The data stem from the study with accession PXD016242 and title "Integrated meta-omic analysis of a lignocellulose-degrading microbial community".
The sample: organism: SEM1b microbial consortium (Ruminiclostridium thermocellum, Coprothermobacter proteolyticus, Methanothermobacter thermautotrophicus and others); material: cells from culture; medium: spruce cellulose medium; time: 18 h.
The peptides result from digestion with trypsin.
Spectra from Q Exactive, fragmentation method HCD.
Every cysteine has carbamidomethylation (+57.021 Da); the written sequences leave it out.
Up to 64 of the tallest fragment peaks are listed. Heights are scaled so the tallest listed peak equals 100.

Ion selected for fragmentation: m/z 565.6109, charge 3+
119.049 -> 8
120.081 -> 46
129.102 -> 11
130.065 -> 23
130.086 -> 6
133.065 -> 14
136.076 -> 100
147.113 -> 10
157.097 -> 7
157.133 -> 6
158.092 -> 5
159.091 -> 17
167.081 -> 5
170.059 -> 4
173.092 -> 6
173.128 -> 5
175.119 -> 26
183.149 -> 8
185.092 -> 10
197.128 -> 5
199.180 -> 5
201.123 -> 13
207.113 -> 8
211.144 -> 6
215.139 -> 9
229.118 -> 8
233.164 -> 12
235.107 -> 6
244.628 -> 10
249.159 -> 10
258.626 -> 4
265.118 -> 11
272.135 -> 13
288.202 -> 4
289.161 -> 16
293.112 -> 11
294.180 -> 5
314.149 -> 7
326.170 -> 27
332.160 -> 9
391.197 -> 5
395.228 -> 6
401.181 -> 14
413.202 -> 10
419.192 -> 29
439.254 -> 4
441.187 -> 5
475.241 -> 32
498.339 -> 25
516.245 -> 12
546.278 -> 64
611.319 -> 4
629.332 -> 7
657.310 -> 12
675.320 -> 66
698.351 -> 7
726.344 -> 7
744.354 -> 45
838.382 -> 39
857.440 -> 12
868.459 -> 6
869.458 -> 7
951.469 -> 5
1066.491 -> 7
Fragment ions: y1 +R at 175.119, y2 +N at 289.161, y3 +W at 475.241, y4 +A at 546.278, y5 +E at 675.320, y6 +Y at 838.382, y7 +L at 951.469, y8 +D at 1066.491, b2 +PS at 185.092, b3 +F at 332.160, b4 +S at 419.192, b5 +P at 516.245, b6 +L at 629.332, b7 +D at 744.354, b8 +L at 857.440, y1-17 at 158.092, y2-17 at 272.135, y5-18 at 657.310, b2-18 at 167.081, b3-18 at 314.149, b4-18 at 401.181, b6-18 at 611.319, b7-18 at 726.344, a2 at 157.097, a4 at 391.197, int PL-28 at 183.149, int LD-28 at 201.123, int SF-28 at 207.113, int PL at 211.144, int LD at 229.118, int SF at 235.107, int YE-28 at 265.118, int YE at 293.112, int PLD at 326.170, int SPLD at 413.202, int PLDL at 439.254, imm(F) at 120.081, imm(Y) at 136.076, imm(W) at 159.091
Top hit: PSFSPLDLYEAWNR
How sure: high
PTMs: none
Formula: C79H111N19O23
Mass error: +0.5 ppm
Explained intensity: 78%
Cleavages seen: 12 of 13
Organism: Coprothermobacter proteolyticus